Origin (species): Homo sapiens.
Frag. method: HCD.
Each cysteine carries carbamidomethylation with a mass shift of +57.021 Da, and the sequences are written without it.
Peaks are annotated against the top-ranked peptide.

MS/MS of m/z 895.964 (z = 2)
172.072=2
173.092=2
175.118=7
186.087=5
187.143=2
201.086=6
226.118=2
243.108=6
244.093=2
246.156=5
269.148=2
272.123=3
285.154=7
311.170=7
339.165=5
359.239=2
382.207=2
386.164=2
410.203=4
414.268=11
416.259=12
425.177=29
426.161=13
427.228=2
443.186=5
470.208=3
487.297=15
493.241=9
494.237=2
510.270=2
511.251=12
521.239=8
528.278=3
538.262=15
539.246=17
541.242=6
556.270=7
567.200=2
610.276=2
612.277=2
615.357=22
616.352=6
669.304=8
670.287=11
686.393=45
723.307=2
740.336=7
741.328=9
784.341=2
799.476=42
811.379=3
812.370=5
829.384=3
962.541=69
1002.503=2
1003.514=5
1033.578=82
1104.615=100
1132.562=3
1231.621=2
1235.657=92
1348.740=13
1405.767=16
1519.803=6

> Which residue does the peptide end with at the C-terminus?
Arginine [R].

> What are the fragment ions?
mz,ion
175.118,y1 +R
246.156,y2 +A
359.239,y3 +L
416.259,y4 +G
487.297,y5 +A
615.357,y6 +Q
686.393,y7 +A
799.476,y8 +L
962.541,y9 +Y
1033.578,y10 +A
1104.615,y11 +A
1235.657,y12 +M
1348.740,y13 +L
1405.767,y14 +G
1519.803,y15 +N
201.086,b2 +EA
272.123,b3 +A
386.164,b4 +N
443.186,b5 +G
556.270,b6 +L
829.384,b9 +MAA
425.177,b5-H2O
426.161,b5-NH3
538.262,b6-H2O
539.246,b6-NH3
669.304,b7-H2O
670.287,b7-NH3
740.336,b8-H2O
741.328,b8-NH3
811.379,b9-H2O
173.092,a2
528.278,a6
172.072,int. NG
186.087,int. AN
243.108,int. ANG
285.154,int. NGL

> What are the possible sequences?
{"EAANGLMAAYLAQAGLAR": 0.99}

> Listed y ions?
y1, y2, y3, y4, y5, y6, y7, y8, y9, y10, y11, y12, y13, y14 and y15.

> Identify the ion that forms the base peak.
The ion observed at m/z 1104.615 is y11. It represents the last 11 residues (AAYLAQAGLAR), charge 1+.

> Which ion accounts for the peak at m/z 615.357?
The annotation at m/z 615.357 is y6, which stands for the last 6 residues (QAGLAR), charge 1+.